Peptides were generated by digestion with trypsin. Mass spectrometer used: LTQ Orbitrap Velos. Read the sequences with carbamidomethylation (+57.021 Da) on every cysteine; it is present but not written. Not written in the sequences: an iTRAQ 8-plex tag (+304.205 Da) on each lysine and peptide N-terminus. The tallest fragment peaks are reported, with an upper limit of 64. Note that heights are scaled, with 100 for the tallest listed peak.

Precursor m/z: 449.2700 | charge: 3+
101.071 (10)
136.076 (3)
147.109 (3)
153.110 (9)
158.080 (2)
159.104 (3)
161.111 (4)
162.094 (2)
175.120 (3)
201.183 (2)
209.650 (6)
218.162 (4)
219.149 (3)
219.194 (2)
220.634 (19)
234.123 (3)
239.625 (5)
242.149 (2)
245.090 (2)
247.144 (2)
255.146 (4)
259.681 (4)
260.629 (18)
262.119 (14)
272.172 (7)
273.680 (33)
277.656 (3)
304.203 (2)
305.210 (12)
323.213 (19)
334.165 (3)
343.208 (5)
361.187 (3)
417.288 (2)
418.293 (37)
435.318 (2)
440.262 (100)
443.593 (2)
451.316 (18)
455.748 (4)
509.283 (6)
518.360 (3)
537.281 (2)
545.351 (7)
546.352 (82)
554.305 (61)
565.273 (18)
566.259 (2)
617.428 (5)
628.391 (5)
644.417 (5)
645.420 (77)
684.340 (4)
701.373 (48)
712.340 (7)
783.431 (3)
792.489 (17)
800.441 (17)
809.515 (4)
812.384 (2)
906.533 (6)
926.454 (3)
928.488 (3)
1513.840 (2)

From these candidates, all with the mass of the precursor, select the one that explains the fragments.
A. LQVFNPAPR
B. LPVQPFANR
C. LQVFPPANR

A

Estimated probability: 99%
Labelled peaks: 101.071 [imm Q]; 175.120 [y1]; 219.149 [internal VF-CO]; 220.634 [y4^2]; 234.123 [internal FN-CO]; 247.144 [internal VF]; 255.146 [y2-NH3]; 262.119 [internal FN]; 272.172 [y2]; 277.656 [y5^2]; 305.210 [cleaved tag]; 343.208 [y3]; 361.187 [internal VFN]; 418.293 [b1]; 440.262 [y4]; 443.593 [precursor-NH3^3]; 518.360 [a2]; 537.281 [y5-NH3]; 546.352 [b2]; 554.305 [y5]; 617.428 [a3]; 628.391 [b3-NH3]; 645.420 [b3]; 684.340 [y6-NH3]; 701.373 [y6]; 792.489 [b4]; 800.441 [y7]; 906.533 [b5]; 928.488 [y8]